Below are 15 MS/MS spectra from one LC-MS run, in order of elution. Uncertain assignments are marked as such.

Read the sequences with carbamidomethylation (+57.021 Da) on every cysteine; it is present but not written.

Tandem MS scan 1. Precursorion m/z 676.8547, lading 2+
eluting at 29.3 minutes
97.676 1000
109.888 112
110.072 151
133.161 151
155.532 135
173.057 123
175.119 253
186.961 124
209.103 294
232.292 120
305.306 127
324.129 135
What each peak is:
mz,ion
175.119,y1
209.103,b2
324.129,b3
110.072,imm. H
Assignment: AHDAELGVQTRR
Assignment confidence: 90%

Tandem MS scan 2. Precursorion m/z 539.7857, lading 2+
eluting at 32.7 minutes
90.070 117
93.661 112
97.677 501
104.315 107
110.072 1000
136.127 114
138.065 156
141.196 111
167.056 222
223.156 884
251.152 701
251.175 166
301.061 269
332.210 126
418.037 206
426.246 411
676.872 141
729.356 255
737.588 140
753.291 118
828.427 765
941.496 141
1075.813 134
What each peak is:
mz,ion
426.246,y4
729.356,y7
828.427,y8
941.496,y9
251.152,b2
332.210,b3-H2O
223.156,a2
110.072,imm. H
Assignment: HIVSSEPPGR
Assignment confidence: 90%

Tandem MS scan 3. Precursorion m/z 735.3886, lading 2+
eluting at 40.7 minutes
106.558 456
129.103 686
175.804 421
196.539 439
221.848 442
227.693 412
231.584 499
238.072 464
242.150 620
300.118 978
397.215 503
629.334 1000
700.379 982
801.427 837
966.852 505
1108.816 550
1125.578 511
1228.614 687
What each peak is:
mz,ion
629.334,y6
700.379,y7
801.427,y8
1228.614,y12
242.150,b3
300.118,internal PSD
Assignment: GALPSDKTAPSAAQR
Assignment confidence: 90%

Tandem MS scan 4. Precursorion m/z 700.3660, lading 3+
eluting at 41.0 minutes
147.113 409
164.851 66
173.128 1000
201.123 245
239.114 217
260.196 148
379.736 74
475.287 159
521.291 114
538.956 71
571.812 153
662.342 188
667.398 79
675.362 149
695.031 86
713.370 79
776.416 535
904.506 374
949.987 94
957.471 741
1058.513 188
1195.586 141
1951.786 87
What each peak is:
mz,ion
147.113,y1
260.196,y2
475.287,y4
675.362,y6
776.416,y7
904.506,y8
521.291,y9²⁺
571.812,y10²⁺
949.987,y18²⁺
201.123,b2
957.471,b10
1058.513,b11
1195.586,b12
662.342,b13²⁺
173.128,a2
239.114,internal TH
Assignment: SLGTGVRGNDTHKTAENTLK
Assignment confidence: 90%

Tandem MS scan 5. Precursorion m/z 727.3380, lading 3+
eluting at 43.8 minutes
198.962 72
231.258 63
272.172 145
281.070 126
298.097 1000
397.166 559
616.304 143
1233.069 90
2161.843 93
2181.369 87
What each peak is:
mz,ion
272.172,y2
616.304,y6
298.097,b2
397.166,b3
Assignment: CHVPGTSKECGTHLAGESPR
Assignment confidence: 60%
Could also be: something unlisted [40%]

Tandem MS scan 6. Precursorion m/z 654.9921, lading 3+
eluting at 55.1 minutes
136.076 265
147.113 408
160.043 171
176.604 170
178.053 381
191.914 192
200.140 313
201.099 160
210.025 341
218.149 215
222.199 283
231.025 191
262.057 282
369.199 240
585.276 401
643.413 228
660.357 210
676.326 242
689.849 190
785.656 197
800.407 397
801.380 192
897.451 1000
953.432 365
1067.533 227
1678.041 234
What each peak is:
mz,ion
369.199,y3
585.276,y5
800.407,y7
897.451,y8
676.326,b5
953.432,b7
689.849,b11²⁺
136.076,imm. Y
Assignment: QMRPYYNLPSKSEHGR
Assignment confidence: 90%

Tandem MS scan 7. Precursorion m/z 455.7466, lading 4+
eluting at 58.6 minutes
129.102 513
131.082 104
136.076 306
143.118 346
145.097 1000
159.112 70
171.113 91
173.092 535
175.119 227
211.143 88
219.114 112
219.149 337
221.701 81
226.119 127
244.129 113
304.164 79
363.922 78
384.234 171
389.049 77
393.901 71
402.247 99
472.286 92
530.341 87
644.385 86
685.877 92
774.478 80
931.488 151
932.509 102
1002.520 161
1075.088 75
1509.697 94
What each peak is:
mz,ion
175.119,y1
402.247,y3
530.341,y4
644.385,y5
931.488,y8
173.092,b2
384.234,y3-H2O
145.097,a2
143.118,internal AV-CO
171.113,internal AV
244.129,internal DK
304.164,internal VFG
Assignment: TAVFGVDKAGETNKNLR
Assignment confidence: 90%

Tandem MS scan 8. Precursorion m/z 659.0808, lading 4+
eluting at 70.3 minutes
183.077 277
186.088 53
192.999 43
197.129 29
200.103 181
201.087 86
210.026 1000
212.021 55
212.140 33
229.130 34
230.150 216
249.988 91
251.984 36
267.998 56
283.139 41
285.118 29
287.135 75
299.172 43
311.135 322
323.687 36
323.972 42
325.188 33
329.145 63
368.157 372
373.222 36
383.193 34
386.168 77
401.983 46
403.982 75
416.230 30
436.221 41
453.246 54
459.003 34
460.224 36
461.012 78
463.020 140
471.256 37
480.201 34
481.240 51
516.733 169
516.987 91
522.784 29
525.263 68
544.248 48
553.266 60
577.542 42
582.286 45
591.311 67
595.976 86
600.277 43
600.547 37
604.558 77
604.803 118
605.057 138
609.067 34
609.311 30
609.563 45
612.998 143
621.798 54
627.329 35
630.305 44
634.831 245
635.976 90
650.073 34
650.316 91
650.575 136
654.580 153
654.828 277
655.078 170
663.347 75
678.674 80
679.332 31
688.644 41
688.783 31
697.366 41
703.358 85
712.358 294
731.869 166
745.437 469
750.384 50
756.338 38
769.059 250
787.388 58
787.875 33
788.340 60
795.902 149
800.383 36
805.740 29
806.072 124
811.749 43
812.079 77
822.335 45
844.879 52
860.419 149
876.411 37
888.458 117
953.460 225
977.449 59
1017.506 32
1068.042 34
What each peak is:
mz,ion
663.347,y5
888.458,y7
522.784,y8²⁺
591.311,y9²⁺
634.831,y10²⁺
703.358,y11²⁺
731.869,y12²⁺
795.902,y13²⁺
860.419,y14²⁺
953.460,y15²⁺
635.976,y15³⁺
1017.506,y16²⁺
678.674,y16³⁺
1068.042,y17²⁺
712.358,y17³⁺
769.059,y19³⁺
811.749,y20³⁺
201.087,b2
329.145,b3
386.168,b4
287.135,y2-NH3
436.221,y7-NH3²⁺
787.388,y13-NH3²⁺
183.077,b2-H2O
311.135,b3-H2O
368.157,b4-H2O
481.240,b5-H2O
582.286,b6-H2O
654.580,prec-H2O⁴⁺
654.828,prec-NH3⁴⁺
186.088,internal QG
200.103,internal AQ
212.140,internal TK-H2O
230.150,internal TK
299.172,internal QGI
416.230,internal TKW
655.078,prec-NH3⁴⁺ isotope
812.079,y20³⁺ isotope
Assignment: EAQGITKWEQGHSHRPQPYVER
Assignment confidence: 99%

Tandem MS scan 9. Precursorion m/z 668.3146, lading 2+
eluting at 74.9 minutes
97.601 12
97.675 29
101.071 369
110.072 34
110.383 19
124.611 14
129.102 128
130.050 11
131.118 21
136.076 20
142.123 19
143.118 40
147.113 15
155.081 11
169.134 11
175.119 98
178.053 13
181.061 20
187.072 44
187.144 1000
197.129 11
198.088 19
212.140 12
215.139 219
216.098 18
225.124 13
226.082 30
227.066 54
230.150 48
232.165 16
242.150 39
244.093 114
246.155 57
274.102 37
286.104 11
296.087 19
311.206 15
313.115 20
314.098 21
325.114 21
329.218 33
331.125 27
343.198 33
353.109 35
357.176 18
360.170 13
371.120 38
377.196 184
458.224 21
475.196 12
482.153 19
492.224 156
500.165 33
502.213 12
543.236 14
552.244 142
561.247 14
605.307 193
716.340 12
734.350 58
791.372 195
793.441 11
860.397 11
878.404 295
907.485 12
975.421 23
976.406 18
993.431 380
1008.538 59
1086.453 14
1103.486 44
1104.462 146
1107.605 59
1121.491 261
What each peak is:
mz,ion
175.119,y1
246.155,y2
377.196,y3
492.224,y4
605.307,y5
734.350,y6
791.372,y7
878.404,y8
993.431,y9
1121.491,y10
561.247,y10²⁺
215.139,b2
343.198,b3
458.224,b4
360.170,y3-NH3
475.196,y4-NH3
716.340,y6-H2O
860.397,y8-H2O
975.421,y9-H2O
976.406,y9-NH3
1103.486,y10-H2O
1104.462,y10-NH3
552.244,y10-H2O²⁺
197.129,b2-H2O
187.144,a2
187.072,internal GE
216.098,internal QD-CO
242.150,internal LQ
244.093,internal QD
274.102,internal SGE
313.115,internal QDS-H2O
331.125,internal QDS
357.176,internal LQD
101.071,imm. Q
Assignment: TLQDSGELDMAR
Assignment confidence: 99%

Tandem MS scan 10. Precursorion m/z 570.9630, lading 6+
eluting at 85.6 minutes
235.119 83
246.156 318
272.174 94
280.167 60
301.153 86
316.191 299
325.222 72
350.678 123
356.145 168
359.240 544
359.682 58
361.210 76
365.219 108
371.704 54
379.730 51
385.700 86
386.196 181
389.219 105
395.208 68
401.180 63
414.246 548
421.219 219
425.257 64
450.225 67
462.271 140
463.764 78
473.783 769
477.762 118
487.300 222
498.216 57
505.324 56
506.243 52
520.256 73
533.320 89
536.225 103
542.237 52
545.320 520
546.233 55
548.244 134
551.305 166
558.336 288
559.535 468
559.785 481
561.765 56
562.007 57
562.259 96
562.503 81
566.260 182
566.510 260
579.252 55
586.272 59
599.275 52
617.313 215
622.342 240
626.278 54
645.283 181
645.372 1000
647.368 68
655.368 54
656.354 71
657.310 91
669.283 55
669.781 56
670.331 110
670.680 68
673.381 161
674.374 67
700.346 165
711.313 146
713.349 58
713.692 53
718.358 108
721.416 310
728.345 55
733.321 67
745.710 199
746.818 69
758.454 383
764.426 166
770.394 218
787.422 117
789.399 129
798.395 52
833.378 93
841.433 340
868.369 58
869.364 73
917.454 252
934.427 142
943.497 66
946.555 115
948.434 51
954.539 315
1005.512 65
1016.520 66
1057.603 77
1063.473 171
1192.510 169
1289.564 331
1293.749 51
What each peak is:
mz,ion
246.156,y2
414.246,y4
551.305,y5
622.342,y6
721.416,y7
361.210,y7²⁺
425.257,y8²⁺
946.555,y9
473.783,y9²⁺
316.191,y9³⁺
745.710,y20³⁺
365.219,b4
462.271,b5
787.422,b8
301.153,internal TAQ
325.222,internal PKV
356.145,internal PEE
389.219,internal PPPP
520.256,internal PPPPM
533.320,internal PKVAH
617.313,internal PPPPPM
Assignment: VAPPPPPMTAQVPEETYATRPEDPKVAHPAAR
Assignment confidence: 90%
Probably co-isolated: ERDFYQDHTYHNQWIAR, 4+, precursor 570.51. Ions: y3 359.240, b3 401.180, y4 545.320, b4 548.244, y5 673.381, b5 711.313, b9 1192.510

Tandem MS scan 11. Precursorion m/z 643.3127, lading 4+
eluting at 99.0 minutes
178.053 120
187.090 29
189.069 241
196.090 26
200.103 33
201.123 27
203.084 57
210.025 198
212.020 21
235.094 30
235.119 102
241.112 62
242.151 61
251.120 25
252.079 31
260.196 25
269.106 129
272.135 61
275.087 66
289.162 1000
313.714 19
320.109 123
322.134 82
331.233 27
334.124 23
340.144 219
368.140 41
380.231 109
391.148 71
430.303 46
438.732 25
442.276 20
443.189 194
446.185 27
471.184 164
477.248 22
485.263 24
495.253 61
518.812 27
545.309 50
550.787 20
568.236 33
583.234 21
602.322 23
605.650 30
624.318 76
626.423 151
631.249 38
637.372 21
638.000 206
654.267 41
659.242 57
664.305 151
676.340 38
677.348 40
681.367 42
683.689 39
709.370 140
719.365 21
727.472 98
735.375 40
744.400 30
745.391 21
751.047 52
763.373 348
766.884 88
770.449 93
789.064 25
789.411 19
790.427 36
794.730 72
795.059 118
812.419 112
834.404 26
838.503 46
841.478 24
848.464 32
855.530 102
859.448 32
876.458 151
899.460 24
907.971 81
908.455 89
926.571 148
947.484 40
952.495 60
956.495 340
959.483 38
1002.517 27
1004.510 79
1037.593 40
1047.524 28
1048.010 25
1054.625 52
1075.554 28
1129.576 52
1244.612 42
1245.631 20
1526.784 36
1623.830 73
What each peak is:
mz,ion
289.162,y2
602.322,y5
485.263,y8²⁺
550.787,y9²⁺
624.318,y10²⁺
709.370,y12²⁺
766.884,y13²⁺
859.448,y15²⁺
907.971,y16²⁺
605.650,y16³⁺
956.495,y17²⁺
638.000,y17³⁺
683.689,y18³⁺
751.047,y20³⁺
794.730,y21³⁺
189.069,b2
320.109,b3
391.148,b4
659.242,b6
272.135,y2-NH3
952.495,y8-NH3
899.460,y16-NH3²⁺
947.484,y17-H2O²⁺
568.236,b11-H2O²⁺
631.249,a6
334.124,internal MMA
340.144,internal AMH
380.231,internal PPGK
471.184,internal MAMH
495.253,internal PPGKD
681.367,internal PNRVVD
795.059,y21³⁺ isotope
Assignment: GMMAMHPPGKDGIFMPNRVVDNR
Assignment confidence: 99%

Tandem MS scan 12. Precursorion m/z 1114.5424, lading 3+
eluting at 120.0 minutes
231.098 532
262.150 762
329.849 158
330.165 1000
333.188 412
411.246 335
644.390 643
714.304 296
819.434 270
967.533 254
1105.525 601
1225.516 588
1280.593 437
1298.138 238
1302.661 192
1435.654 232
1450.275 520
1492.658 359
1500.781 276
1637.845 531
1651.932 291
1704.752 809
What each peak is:
mz,ion
262.150,y2
714.304,y6
1225.516,y11
1435.654,y13
1492.658,y14
1704.752,y16
644.390,b5
1500.781,b15
1637.845,b16
819.434,b16²⁺
Assignment: IRQFVPPGGGASVSFHPDGPLPMPADSYSDSR
Assignment confidence: 90%

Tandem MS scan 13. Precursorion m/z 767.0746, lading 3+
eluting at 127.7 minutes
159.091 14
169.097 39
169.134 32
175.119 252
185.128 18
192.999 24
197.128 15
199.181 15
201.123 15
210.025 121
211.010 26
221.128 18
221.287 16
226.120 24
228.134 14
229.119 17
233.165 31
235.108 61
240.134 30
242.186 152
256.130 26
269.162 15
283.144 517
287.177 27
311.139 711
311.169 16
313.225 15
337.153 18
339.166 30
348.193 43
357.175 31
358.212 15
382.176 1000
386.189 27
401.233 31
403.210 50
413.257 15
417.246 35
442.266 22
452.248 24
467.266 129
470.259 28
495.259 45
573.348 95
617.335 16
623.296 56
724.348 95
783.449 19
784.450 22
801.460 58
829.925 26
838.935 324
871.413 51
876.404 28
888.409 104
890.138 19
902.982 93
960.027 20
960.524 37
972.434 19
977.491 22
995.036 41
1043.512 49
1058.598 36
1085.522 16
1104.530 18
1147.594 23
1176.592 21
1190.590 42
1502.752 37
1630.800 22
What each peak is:
mz,ion
175.119,y1
417.246,y3
573.348,y4
287.177,y4²⁺
801.460,y6
401.233,y6²⁺
838.935,y15²⁺
902.982,y16²⁺
995.036,y18²⁺
311.139,b2
382.176,b3
495.259,b4
783.449,y6-H2O
1043.512,y9-NH3
1190.590,y10-NH3
829.925,y15-H2O²⁺
283.144,a2
467.266,a4
185.128,internal AI
201.123,internal DL-CO
229.119,internal DL
235.108,internal YA
242.186,internal IK
256.130,internal PAS
313.225,internal AIK
348.193,internal YAI
357.175,internal PAST
470.259,internal PASTI
Assignment: FYAIKPASTIFGSDLDRLER
Assignment confidence: 90%
Probably co-isolated: APGAWQLEDERHMSPEFNTFTGYPMR, 4+, precursor 767.60. Ions: b2 169.097, b3 226.120, y3 403.210, y5 623.296, y6 724.348, y7 871.413

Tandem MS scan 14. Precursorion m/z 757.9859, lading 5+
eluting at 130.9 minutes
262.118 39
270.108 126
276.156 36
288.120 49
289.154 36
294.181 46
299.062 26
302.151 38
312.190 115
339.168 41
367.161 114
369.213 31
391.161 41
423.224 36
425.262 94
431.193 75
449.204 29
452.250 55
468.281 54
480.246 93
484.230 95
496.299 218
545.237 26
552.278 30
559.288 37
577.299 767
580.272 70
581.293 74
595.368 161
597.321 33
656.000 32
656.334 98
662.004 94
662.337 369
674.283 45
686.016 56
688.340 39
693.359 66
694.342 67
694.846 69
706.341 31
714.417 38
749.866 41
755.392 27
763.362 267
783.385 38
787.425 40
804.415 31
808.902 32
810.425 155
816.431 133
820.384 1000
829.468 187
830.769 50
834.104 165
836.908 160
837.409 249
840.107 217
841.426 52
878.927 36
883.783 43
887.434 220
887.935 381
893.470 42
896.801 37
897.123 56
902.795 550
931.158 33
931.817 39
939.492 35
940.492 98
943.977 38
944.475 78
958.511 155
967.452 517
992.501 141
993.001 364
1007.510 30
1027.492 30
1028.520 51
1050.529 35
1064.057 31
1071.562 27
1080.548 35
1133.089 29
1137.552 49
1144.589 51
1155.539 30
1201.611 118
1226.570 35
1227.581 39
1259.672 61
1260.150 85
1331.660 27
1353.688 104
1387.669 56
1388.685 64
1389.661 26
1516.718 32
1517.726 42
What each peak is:
mz,ion
276.156,y2
423.224,y3
480.246,y4
577.299,y5
289.154,y5²⁺
706.341,y6
763.362,y7
820.384,y8
967.452,y9
484.230,y9²⁺
1137.552,y11
580.272,b5
693.359,b6
1050.529,b10
816.431,b22³⁺
840.107,b23³⁺
883.783,b24³⁺
1353.688,b25²⁺
902.795,b25³⁺
940.492,b26³⁺
559.288,y5-H2O
662.337,b12-H2O²⁺
552.278,a5
262.118,internal FGG
302.151,internal PGF
391.161,internal FGGE
431.193,internal EPGF
Assignment: ALEEHIQSAAYKELHRPALTTSAMGLFGGEPGFEK
Assignment confidence: 90%

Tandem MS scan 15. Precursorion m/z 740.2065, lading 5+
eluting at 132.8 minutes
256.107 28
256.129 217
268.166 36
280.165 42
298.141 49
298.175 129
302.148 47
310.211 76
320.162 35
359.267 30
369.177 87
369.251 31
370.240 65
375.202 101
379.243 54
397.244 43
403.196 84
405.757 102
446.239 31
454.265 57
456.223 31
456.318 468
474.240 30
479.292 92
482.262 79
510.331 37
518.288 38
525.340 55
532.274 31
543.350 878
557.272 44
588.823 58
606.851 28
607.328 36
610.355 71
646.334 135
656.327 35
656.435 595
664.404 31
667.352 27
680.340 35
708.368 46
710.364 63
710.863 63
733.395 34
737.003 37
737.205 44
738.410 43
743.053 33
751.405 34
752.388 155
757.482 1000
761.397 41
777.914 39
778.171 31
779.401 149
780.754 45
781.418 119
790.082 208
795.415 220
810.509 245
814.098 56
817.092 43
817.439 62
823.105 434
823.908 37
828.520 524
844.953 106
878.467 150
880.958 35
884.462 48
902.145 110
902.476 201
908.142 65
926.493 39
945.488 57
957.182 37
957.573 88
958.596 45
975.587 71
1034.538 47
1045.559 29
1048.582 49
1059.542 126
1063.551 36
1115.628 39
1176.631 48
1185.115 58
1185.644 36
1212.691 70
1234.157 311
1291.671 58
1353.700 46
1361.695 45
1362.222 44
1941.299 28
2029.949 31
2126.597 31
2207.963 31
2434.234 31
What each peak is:
mz,ion
359.267,y3
456.318,y4
543.350,y5
656.435,y6
757.482,y7
379.243,y7²⁺
828.520,y8
975.587,y9
369.177,b4
482.262,b5
610.355,b6
738.410,b8
926.493,b10
1063.551,b11
532.274,b11²⁺
1176.631,b12
588.823,b12²⁺
1291.671,b13
646.334,b13²⁺
710.364,b14²⁺
795.415,b16²⁺
844.953,b17²⁺
1059.542,b21²⁺
752.388,b22³⁺
790.082,b23³⁺
1234.157,b24²⁺
823.105,b24³⁺
884.462,b26³⁺
1361.695,b27²⁺
908.142,b27³⁺
525.340,y5-H2O
370.240,y7-H2O²⁺
810.509,y8-H2O
405.757,y8-H2O²⁺
957.573,y9-H2O
479.292,y9-H2O²⁺
1212.691,y12-H2O
606.851,y12-H2O²⁺
454.265,a5
256.129,internal PSA
280.165,internal LSP-H2O
298.141,internal PAE
298.175,internal LSP
302.148,internal FAT-H2O
310.211,internal LVP
320.162,internal FAT
397.244,internal LVPS
403.196,internal PSAF
710.863,b14²⁺ isotope
Assignment: APAELKGASTHLDQGIVATEQHLVPSAFATLSPIVK
Assignment confidence: 99%

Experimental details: Species in the dataset: Leishmania tarentolae and Trypanosoma cruzi cruzi. Cryo-EM study of mitoribosomes purified from the kinetoplastid parasites Leishmania tarentolae and Trypanosoma cruzi. Proteomics of the purified mitoribosome samples identifies their protein composition. The two species are analysed separately, without a treatment comparison. enzyme=trypsin. Spectra were recorded on Q Exactive using HCD fragmentation.